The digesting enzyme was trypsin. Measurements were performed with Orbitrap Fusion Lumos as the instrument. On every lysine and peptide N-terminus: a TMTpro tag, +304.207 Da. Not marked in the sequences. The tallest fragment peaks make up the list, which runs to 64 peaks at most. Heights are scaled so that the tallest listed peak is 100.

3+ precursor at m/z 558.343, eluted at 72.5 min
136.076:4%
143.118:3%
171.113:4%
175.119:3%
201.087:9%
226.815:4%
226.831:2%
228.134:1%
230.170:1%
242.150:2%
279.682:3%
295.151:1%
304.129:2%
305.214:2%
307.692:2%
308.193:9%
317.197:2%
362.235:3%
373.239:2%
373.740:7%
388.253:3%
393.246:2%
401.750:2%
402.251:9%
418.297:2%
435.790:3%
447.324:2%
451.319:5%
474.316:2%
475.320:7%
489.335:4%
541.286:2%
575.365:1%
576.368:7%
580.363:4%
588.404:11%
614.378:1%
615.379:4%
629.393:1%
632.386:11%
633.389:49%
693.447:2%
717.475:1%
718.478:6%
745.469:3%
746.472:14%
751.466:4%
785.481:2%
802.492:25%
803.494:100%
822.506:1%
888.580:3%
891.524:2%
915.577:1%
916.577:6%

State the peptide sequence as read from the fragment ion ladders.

Taking the precursor at m/z 558.343 with its charge of 3+, we get a neutral mass of 1672.007 Da.

y ladder, starting at 19.018 for water plus a proton, read from the C-terminus:
y1 451.319: +432.301 = K(+304.21)
y2 580.363: +129.044 = E
y3 693.447: +113.084 = L/I
Step from the final y ion to the whole peptide (MH+): 979.57 = a stretch of undetermined residues

The b-ion series, read from the N-terminus, with a start of 1.007 (one proton):
b2 489.335: +488.328 = possibly A + L/I, after taking off the terminal +304.21
b3 588.404: +99.069 = V
b4 751.466: +163.062 = Y
b5 822.506: +71.040 = A

From b 822.506, y 693.447 and the neutral mass: 158.07 = possibly A + S, or G + T

From these steps alone: [488.328 Da]VYA[158.07 Da]LEK. L stands for leucine or isoleucine, which have the same mass.

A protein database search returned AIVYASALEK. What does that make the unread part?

488.328: (+304.21)-AI, 488.328 by calculation
158.07: SA, 158.069 by calculation
Its calculated mass is 1672.006 Da, and the precursor gives 1672.007.

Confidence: 0.98
Fragment assignments:
- 136.076: imm. Y
- 305.214: whole tag
- 373.740: y(4)-H2O^2
- 451.319: y(1)
- 489.335: b(2)
- 580.363: y(2)
- 588.404: b(3)
- 693.447: y(3)
- 746.472: y(4)-H2O
- 751.466: b(4)
- 822.506: b(5)
- 891.524: b(6)-H2O